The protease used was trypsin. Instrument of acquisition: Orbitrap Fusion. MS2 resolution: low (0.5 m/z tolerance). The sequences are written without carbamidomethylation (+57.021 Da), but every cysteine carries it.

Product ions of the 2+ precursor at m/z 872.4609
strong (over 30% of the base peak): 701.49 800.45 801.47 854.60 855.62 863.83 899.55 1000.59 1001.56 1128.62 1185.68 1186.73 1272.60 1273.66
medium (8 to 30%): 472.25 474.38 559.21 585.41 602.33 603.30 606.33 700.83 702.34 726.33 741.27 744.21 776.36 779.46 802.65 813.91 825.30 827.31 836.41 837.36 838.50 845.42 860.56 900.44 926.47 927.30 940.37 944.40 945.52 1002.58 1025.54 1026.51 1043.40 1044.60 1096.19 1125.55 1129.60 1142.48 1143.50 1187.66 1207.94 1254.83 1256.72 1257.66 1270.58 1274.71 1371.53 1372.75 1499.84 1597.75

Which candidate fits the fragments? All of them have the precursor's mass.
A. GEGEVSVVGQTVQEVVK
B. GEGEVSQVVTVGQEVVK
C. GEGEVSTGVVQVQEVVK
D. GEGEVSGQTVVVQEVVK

Choice D, GEGEVSGQTVVVQEVVK.

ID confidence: 99%
Marked peaks:
  1272.60 y12
  1273.66 y12 M+1
  800.45 y7
  1185.68 y11
  1186.73 y11 M+1
  1000.59 y9
  701.49 y6
  863.83 precursor-H2O²⁺
  1001.56 y9 M+1
  801.47 y7 M+1
  899.55 y8
  1128.62 y10
  602.33 y5
  702.34 y6 M+1
  1043.40 b11
  944.40 b10
  845.42 b9
  1142.48 b12
  926.47 b10-H2O
  474.38 y4
  779.46 y15²⁺
  744.21 b8
  945.52 b10 M+1
  726.33 b8-H2O
  1026.51 b11-NH3
  927.30 b10-H2O M+1
  1597.75 b16
  827.31 b9-H2O
  1270.58 b13
  559.21 b6
  1129.60 y10 M+1
  900.44 y8 M+1
  1025.54 b11-H2O
  472.25 b5
  1125.55 b12-NH3
  1143.50 b12 M+1